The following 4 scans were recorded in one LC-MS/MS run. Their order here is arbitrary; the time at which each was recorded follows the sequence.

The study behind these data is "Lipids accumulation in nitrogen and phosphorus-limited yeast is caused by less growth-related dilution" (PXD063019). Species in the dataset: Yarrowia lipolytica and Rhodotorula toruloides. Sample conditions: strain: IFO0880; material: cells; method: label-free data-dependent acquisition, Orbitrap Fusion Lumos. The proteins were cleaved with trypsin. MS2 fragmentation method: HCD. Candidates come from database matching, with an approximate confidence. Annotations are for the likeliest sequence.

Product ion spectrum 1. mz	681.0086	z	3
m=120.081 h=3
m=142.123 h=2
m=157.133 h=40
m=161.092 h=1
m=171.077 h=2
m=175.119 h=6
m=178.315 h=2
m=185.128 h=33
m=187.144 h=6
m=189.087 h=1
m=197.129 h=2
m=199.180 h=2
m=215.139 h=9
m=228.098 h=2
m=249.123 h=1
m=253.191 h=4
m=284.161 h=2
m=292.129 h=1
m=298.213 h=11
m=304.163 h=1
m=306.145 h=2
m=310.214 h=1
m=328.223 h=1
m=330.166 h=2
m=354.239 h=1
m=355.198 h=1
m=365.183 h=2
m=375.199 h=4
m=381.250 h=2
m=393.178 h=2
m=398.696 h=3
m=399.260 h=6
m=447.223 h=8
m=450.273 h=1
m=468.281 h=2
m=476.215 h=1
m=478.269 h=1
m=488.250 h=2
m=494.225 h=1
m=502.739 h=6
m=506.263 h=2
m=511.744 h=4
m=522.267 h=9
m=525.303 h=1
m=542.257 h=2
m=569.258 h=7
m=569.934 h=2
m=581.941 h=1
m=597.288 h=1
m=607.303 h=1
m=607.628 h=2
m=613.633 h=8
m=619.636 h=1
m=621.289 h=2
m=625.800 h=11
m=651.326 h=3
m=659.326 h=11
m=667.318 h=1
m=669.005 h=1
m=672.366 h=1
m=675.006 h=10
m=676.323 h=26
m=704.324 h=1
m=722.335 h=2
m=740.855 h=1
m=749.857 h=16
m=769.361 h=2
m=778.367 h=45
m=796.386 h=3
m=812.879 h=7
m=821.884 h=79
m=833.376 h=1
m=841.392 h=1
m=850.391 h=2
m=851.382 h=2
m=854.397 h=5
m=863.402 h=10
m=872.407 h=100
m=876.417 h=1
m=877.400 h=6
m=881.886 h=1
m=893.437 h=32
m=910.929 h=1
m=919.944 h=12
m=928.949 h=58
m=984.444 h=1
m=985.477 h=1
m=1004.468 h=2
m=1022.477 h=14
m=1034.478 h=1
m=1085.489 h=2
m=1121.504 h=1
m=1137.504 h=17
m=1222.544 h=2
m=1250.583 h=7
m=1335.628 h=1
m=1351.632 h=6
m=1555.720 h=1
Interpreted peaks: 175.119: y1 +R, 304.163: y2 +E, 375.199: y3 +A, 522.267: y4 +F, 659.326: y5 +H, 330.166: y5^2+, 796.386: y6 +H, 398.696: y6^2+, 893.437: y7 +P, 447.223: y7^2+, 1022.477: y8 +E, 511.744: y8^2+, 1137.504: y9 +D, 569.258: y9^2+, 1250.583: y10 +L, 625.800: y10^2+, 1351.632: y11 +T, 676.323: y11^2+, 749.857: y12^2+ +F, 1555.720: y13 +G, 778.367: y13^2+, 821.884: y14^2+ +S, 872.407: y15^2+ +T, 581.941: y15^3+, 928.949: y16^2+ +L, 619.636: y16^3+, 185.128: b2 +AL, 298.213: b3 +L, 399.260: b4 +T, 876.417: y7-17, 1004.468: y8-18, 502.739: y8-18^2+, 667.318: y11-18^2+, 740.855: y12-18^2+, 769.361: y13-18^2+, 812.879: y14-18^2+, 863.402: y15-18^2+, 919.944: y16-18^2+, 381.250: b4-18, 468.281: b5-18, 525.303: b6-18, 672.366: b7-18, 157.133: a2, 675.006: precursor-18^3+, 161.092: int. TS-28, 171.077: int. TS-18, 187.144: int. LT-28, 189.087: int. TS, 197.129: int. LT-18, 215.139: int. LT, 249.123: int. FT, 292.129: int. SGF, 306.145: int. GFT, 310.214: int. LLT-18, 328.223: int. LLT, 393.178: int. TSGF, 120.081: Imm-F
Putative peptide: ALLTSGFTLDEPHHFAER
Confidence in the match: secure
RT (min): 61.7

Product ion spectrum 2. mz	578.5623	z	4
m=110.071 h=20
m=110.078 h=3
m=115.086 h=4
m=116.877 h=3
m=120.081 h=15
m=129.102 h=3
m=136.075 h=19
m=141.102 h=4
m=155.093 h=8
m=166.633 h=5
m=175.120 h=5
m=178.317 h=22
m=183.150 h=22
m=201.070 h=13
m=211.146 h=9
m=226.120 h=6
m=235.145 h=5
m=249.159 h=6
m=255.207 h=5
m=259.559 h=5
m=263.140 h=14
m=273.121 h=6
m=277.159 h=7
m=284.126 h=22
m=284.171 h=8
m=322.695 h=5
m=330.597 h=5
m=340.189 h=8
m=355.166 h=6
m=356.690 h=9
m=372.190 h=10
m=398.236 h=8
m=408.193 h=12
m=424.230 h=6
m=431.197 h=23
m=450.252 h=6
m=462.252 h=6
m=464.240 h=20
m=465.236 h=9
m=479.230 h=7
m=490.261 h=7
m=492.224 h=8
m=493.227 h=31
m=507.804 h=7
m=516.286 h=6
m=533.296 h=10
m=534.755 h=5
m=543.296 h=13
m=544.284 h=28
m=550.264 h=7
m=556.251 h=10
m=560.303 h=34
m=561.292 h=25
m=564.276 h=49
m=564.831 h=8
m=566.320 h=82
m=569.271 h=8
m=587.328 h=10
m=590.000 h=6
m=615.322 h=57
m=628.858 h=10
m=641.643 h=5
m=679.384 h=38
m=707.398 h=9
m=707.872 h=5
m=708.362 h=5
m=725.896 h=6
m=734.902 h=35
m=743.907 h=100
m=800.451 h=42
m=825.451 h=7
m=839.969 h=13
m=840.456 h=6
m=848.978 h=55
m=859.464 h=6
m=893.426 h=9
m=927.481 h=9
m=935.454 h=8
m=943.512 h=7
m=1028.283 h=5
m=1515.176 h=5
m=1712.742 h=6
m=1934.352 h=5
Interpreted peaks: 284.171: y2 +HK, 507.804: y9^2+, 564.831: y10^2+ +N, 628.858: y11^2+ +Q, 679.384: y12^2+ +T, 743.907: y13^2+ +E, 800.451: y14^2+ +I, 848.978: y15^2+ +P, 566.320: y15^3+, 590.000: y16^3+ +A, 284.126: b3 +PAD, 431.197: b4 +F, 544.284: b5 +L, 615.322: b6 +A, 825.451: b8 +PI, 129.102: y1-18, 734.902: y13-18^2+, 839.969: y15-18^2+, 840.456: y15-17^2+, 141.102: a2, 516.286: a5, 587.328: a6, 183.150: int. PI-28, 211.146: int. PI, 340.189: int. PIE, 110.071: Imm-H, 120.081: Imm-F
Putative peptide: PADFLAPIETQNPIRGGLHHK
Confidence in the match: secure
RT (min): 76.7

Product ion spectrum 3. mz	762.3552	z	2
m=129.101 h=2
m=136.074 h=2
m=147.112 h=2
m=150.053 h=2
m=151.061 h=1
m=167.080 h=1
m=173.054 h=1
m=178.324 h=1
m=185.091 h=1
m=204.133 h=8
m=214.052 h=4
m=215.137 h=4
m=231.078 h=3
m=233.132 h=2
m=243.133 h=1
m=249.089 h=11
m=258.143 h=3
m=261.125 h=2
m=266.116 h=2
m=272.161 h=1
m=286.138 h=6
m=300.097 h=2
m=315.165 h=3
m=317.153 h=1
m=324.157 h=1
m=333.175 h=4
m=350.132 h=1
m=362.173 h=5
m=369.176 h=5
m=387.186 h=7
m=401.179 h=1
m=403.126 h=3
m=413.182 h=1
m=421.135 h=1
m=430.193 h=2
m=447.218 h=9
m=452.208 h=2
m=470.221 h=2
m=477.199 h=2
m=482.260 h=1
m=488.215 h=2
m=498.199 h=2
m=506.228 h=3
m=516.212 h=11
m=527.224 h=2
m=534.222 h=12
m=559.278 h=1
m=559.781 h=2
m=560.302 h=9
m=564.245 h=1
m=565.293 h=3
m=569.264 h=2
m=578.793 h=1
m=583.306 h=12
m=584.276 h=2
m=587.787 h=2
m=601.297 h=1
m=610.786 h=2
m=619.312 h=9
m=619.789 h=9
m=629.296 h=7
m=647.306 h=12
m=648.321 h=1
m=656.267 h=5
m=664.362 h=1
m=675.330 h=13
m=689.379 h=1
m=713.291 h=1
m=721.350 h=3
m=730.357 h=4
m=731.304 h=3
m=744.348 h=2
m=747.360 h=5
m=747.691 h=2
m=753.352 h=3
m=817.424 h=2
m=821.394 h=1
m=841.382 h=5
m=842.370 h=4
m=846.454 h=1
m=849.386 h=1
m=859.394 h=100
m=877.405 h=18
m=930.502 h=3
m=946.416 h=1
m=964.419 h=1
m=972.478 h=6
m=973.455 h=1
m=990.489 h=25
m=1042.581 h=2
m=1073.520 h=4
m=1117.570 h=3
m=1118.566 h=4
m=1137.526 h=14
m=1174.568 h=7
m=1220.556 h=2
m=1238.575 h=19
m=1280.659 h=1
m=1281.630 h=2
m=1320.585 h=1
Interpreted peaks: 147.112: y1 +K, 204.133: y2 +G, 333.175: y3 +E, 447.218: y4 +N, 560.302: y5 +L, 675.330: y6 +D, 877.405: y7 +W[+15.9949], 990.489: y8 +L, 1137.526: y9 +M[+15.9949], 569.264: y9^2+, 1238.575: y10 +T, 619.789: y10^2+, 173.054: b2 +DG, 286.138: b3 +I, 387.186: b4 +T, 534.222: b5 +M[+15.9949], 647.306: b6 +L, 849.386: b7 +W[+15.9949], 964.419: b8 +D, 1320.585: b11 +LNE, 129.101: y1-18, 315.165: y3-18, 430.193: y4-17, 859.394: y7-18, 972.478: y8-18, 973.455: y8-17, 1073.520: y9-64, 1174.568: y10-64, 1220.556: y10-18, 587.787: y10-64^2+, 610.786: y10-18^2+, 369.176: b4-18, 470.221: b5-64, 516.212: b5-18, 583.306: b6-64, 629.296: b6-18, 258.143: a3, 506.228: a5, 619.312: a6, 730.357: precursor-64^2+, 753.352: precursor-18^2+, 215.137: int. IT, 231.078: int. TM[+15.9949]-18, 233.132: int. M[+15.9949]L-28, 249.089: int. TM[+15.9949], 261.125: int. M[+15.9949]L, 272.161: int. GIT, 362.173: int. ITM[+15.9949], 564.245: int. TM[+15.9949]LW[+15.9949]
Putative peptide: DGITM[+15.9949]LW[+15.9949]DLNEGK
Confidence in the match: probable
RT (min): 57.4

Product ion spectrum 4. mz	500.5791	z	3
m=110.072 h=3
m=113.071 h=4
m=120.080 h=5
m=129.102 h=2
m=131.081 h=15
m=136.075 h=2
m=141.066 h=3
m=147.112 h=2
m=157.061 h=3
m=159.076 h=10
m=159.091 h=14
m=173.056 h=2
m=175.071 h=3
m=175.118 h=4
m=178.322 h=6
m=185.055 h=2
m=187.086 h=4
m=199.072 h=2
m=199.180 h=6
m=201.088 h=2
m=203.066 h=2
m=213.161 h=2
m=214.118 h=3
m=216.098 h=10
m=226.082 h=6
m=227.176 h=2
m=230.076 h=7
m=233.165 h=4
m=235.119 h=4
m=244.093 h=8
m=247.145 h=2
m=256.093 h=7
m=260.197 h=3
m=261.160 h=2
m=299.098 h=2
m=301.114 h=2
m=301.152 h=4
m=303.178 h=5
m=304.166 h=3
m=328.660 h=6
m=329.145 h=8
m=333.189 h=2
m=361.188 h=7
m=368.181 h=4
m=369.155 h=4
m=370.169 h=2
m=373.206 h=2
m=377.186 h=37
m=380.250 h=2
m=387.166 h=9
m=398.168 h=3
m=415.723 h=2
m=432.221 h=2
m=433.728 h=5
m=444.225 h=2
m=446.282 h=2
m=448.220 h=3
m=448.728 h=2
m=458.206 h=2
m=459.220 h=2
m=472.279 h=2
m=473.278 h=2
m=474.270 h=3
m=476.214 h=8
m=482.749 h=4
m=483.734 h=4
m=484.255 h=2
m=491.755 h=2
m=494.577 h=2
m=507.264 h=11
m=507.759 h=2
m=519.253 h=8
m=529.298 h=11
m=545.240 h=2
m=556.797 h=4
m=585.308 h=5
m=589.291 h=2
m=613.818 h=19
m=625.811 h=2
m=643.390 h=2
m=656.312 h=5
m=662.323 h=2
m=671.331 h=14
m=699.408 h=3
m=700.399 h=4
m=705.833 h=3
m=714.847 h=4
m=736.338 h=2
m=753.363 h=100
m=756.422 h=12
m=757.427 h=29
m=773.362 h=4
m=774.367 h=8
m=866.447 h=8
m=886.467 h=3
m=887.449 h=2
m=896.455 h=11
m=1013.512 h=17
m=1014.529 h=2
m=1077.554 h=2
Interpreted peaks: 175.118: y1 +R, 303.178: y2 +Q, 432.221: y3 +E, 519.253: y4 +S, 656.312: y5 +H, 328.660: y5^2+, 753.363: y6 +P, 377.186: y6^2+, 866.447: y7 +I, 433.728: y7^2+, 1013.512: y8 +F, 507.264: y8^2+, 556.797: y9^2+ +V, 585.308: y10^2+ +G, 613.818: y11^2+ +G, 671.331: y12^2+ +D, 714.847: y13^2+ +S, 159.076: b2 +AS, 736.338: y6-17, 368.181: y6-18^2+, 662.323: y12-18^2+, 141.066: b2-18, 256.093: b3-18, 131.081: a2, 494.577: precursor-18^3+, 173.056: int. DG, 175.071: int. SD-28, 185.055: int. SD-18, 203.066: int. SD, 214.118: int. GGV, 230.076: int. DGG, 233.165: int. FI-28, 235.119: int. PH, 247.145: int. VF, 261.160: int. FI, 304.166: int. GVF, 329.145: int. DGGV, 361.188: int. GGVF, 110.072: Imm-H, 120.080: Imm-F
Putative peptide: ASDGGVFIPHSEQR
Confidence in the match: secure
RT (min): 37.4